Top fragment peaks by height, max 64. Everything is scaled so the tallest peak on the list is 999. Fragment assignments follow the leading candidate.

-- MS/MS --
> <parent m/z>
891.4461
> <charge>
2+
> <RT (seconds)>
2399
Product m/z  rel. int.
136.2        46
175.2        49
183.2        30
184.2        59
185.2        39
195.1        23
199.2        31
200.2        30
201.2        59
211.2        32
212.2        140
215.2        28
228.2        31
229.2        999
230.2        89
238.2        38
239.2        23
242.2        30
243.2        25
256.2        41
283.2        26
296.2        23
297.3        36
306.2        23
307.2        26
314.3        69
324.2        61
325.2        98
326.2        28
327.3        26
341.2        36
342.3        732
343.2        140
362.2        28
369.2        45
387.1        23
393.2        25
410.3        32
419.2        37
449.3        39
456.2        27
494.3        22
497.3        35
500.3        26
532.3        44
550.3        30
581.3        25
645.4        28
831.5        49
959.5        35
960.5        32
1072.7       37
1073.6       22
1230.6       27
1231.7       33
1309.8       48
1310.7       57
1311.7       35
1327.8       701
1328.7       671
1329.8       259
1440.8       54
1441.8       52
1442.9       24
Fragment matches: 175.2 -> y(1); 306.2 -> y(2); 393.2 -> y(3); 494.3 -> y(4); 581.3 -> y(5); 831.5 -> y(7); 959.5 -> y(8); 1072.7 -> y(9); 1230.6 -> y(11); 1327.8 -> y(12); 1440.8 -> y(13); 229.2 -> b(2); 342.3 -> b(3); 1309.8 -> y(12)-H2O; 1310.7 -> y(12)-NH3; 211.2 -> b(2)-H2O; 212.2 -> b(2)-NH3; 324.2 -> b(3)-H2O; 325.2 -> b(3)-NH3; 201.2 -> a(2); 314.3 -> a(3); 136.2 -> imm Y; 1073.6 -> y(9) isotope; 1311.7 -> y(12)-NH3 isotope; 1328.7 -> y(12) isotope; 1441.8 -> y(13) isotope
Best candidate: NNLIPSALQSYSTSMR
Estimated confidence: very high
Monoisotopic mass: 1780.8778 Da
Intensity explained: 72%
Protein's organism: Apis mellifera

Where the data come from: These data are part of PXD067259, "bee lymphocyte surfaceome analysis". This sample is of Apis mellifera origin. Sample conditions: material: hemocytes; extract: cell-surface tryptic shaving peptides. The peptides result from digestion with trypsin. The fragmentation method was HCD, and the measurements were made on Orbitrap Exploris 240. MS2 resolution: low (0.5 m/z tolerance).